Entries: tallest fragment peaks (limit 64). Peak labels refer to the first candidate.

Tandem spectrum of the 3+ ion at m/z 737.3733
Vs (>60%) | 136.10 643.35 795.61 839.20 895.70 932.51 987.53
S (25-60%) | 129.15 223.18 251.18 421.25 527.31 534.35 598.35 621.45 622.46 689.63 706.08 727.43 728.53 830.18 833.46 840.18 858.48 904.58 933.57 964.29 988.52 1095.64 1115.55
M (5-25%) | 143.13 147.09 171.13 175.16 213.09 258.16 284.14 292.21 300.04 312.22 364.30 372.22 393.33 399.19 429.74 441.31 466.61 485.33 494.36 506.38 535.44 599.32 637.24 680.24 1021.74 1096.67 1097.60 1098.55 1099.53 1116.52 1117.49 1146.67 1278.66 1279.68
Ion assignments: {"129.15": "y1-H2O", "136.10": "immonium Y", "143.13": "a2", "147.09": "y1", "171.13": "b2", "284.14": "y2", "364.30": "y6++", "421.25": "b4", "429.74": "y7++", "466.61": "b9++", "494.36": "y8++", "506.38": "a5", "527.31": "y4", "534.35": "b5", "535.44": "b5 isotope", "598.35": "y5", "599.32": "y5 isotope", "621.45": "b6", "643.35": "y16+++ or b17+++", "689.63": "y11++", "727.43": "y6", "795.61": "y13++", "833.46": "b8", "839.20": "y14++", "858.48": "y7", "895.70": "y15++", "932.51": "b9", "933.57": "b9 isotope", "964.29": "y16++ or b17++", "987.53": "y8", "988.52": "y8 isotope", "1095.64": "b10", "1096.67": "b10 isotope", "1098.55": "y9-NH3", "1099.53": "y9-NH3 isotope", "1115.55": "y9", "1116.52": "y9 isotope", "1278.66": "y10", "1279.68": "y10 isotope"}
Hits:
  GILHLSPDVYQEMEASRHK - 99%
Modified residues: none; Calculated mass: 2209.0950 Da; Error: +1.4 ppm; Intensity explained: 73%; Bond coverage: 14 of 18; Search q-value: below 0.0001; From protein: Double-stranded RNA-binding protein Staufen homolog 2 (STAU2, Q9NUL3); Location: 411-429; Taxon: Homo sapiens; Neutral mass: 2209.098 Da; Residues whose order the peaks leave open: G1-I2, L3-H4, P7-D8, S16-R17

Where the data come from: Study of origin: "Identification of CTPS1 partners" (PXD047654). The sample was taken from Homo sapiens. Protease: trypsin. Which instrument and fragmentation? Orbitrap Fusion and HCD. Fragments were measured at unit resolution, so match them within 0.5 m/z.